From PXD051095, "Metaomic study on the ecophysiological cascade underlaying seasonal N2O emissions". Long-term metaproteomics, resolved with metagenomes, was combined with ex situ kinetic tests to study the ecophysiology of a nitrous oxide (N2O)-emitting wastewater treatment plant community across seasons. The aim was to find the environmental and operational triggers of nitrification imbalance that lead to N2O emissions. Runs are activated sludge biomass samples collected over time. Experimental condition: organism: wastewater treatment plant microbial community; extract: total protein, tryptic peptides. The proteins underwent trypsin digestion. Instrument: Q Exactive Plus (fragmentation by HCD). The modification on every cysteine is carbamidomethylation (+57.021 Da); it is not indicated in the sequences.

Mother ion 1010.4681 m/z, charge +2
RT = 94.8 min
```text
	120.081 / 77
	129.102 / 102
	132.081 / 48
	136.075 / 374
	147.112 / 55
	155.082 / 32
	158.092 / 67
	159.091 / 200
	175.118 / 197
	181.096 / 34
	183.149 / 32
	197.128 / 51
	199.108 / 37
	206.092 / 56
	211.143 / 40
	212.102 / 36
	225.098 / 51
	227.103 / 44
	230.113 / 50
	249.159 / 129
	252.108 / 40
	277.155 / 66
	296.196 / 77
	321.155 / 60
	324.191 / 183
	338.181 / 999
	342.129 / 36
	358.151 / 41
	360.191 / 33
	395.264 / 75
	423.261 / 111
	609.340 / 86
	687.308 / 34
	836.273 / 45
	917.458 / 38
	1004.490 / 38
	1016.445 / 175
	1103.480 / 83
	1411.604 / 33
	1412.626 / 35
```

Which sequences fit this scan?
(pyro)-QLVVWGNHSPTMYADYR
Certainty: secure

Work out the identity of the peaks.
136.075 = Y immonium, 158.092 = y1-17, 159.091 = W immonium, 175.118 = y1, 181.096 = int(PT-18), 197.128 = a2, 199.108 = int(PT), 225.098 = int(HS), 252.108 = int(NH), 296.196 = a3, 321.155 = y2-17, 324.191 = b3, 338.181 = y2, 358.151 = int(WGN), 395.264 = a4, 423.261 = b4, 609.340 = b5, 687.308 = y5, 917.458 = b8, 1004.490 = b9, 1016.445 = y8, 1103.480 = y9, 1411.604 = y12

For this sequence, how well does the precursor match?
The deviation from the calculated m/z of 1010.4727 is -4.6 ppm.

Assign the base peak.
The peak at m/z 338.181 comes from y2, that is, the last 2 residues (YR), charge 1+.

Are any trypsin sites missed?
No missed cleavages.